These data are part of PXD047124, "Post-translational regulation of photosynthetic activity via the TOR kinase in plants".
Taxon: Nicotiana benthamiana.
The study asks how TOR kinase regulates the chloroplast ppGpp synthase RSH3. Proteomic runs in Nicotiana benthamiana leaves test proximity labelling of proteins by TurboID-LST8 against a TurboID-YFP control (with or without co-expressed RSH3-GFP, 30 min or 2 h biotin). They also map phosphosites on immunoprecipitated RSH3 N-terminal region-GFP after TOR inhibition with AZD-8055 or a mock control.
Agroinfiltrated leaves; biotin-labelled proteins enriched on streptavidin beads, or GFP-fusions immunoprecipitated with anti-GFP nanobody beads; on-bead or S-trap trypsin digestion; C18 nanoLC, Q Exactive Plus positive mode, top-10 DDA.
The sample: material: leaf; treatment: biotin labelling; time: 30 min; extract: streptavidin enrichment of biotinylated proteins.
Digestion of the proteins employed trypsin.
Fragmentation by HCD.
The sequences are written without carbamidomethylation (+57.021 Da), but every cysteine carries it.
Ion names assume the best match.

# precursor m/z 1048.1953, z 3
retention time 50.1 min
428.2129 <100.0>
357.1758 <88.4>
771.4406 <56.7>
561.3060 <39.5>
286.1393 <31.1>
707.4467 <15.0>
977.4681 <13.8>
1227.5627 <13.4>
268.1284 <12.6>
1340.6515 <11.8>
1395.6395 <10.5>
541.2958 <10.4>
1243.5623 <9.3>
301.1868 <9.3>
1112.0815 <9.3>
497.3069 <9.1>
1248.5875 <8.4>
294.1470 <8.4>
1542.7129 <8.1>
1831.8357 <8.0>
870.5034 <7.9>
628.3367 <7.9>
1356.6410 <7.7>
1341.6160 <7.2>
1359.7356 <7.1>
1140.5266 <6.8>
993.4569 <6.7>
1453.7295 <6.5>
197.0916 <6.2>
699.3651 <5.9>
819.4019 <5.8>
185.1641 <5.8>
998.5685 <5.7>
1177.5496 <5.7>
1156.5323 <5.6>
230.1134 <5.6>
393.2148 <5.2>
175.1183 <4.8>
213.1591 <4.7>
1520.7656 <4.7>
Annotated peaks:
| m/z | ion |
|---|---|
| 197.0916 | b2-18 |
| 268.1284 | b3-18 |
| 286.1393 | b3 |
| 294.1470 | y2 |
| 357.1758 | b4 |
| 393.2148 | y3 |
| 428.2129 | b5 |
| 497.3069 | y5-64 |
| 541.2958 | b6 |
| 561.3060 | y5 |
| 707.4467 | y7-64 |
| 771.4406 | y7 |
| 870.5034 | y8 |
| 998.5685 | y10 |
Possible sequences: {"[Acetyl]-ATAAAIPTTTVQALENDM[Oxidation]ATDGAVPLPAVM[Oxidation]K": "90%"}
Modifications: acetylation on the N-terminus, oxidation on M18 and oxidation on M30; Elemental formula: C134H224N34O48S2; Intensity explained: 66%; Backbone bonds with an ion: 10 of 30; Precursor neutral mass: 3141.564 Da